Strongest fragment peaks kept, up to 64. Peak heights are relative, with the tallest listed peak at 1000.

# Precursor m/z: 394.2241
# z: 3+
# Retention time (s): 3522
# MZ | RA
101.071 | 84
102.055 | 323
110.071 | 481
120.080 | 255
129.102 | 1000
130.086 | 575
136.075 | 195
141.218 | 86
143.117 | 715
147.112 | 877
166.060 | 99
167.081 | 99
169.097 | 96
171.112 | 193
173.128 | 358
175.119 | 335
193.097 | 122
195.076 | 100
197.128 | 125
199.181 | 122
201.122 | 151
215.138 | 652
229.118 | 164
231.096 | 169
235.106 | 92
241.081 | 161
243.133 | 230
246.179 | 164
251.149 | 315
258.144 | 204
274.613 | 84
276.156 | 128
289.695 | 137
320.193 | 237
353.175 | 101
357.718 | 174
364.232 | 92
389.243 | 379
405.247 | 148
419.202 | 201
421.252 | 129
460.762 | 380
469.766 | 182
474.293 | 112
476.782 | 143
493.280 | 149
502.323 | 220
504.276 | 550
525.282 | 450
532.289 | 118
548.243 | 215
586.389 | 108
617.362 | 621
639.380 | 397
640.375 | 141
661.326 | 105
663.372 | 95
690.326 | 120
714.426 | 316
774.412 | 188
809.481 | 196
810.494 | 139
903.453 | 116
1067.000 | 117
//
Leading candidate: LEEGIHLLEK - confident
PTMs: none | Precursor error: +0.4 ppm | Species: Marchantia polymorpha | Observed mass: 1179.650 Da
Marked peaks:
m/z 102.055: E immonium
m/z 110.071: H immonium
m/z 129.102: y1-H2O+
m/z 130.086: y1-NH3+
m/z 147.112: y1+
m/z 215.138: a2+
m/z 243.133: b2+
m/z 258.144: y2-H2O+
m/z 276.156: y2+
m/z 320.193: y5++
m/z 364.232: internal IHL
m/z 389.243: y3+
m/z 405.247: y7++
m/z 421.252: internal GIHL
m/z 460.762: y8-H2O++
m/z 469.766: y8++
m/z 502.323: y4+
m/z 525.282: y9-H2O++
m/z 639.380: y5+
m/z 661.326: b6-H2O+
m/z 774.412: b7-H2O+
m/z 809.481: y7+

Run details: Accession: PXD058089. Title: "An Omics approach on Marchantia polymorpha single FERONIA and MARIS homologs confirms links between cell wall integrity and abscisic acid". The analysed material came from Marchantia polymorpha. The sample: run type: fraction series; material: thallus with rhizoids; pooled conditions: Tak-1, Tak-2, Mpfer-1, Mpmri-1; extract: strong cation exchange fractionation; fraction: SCX fraction 8. The proteins underwent trypsin digestion. Measured on Q Exactive Plus (HCD).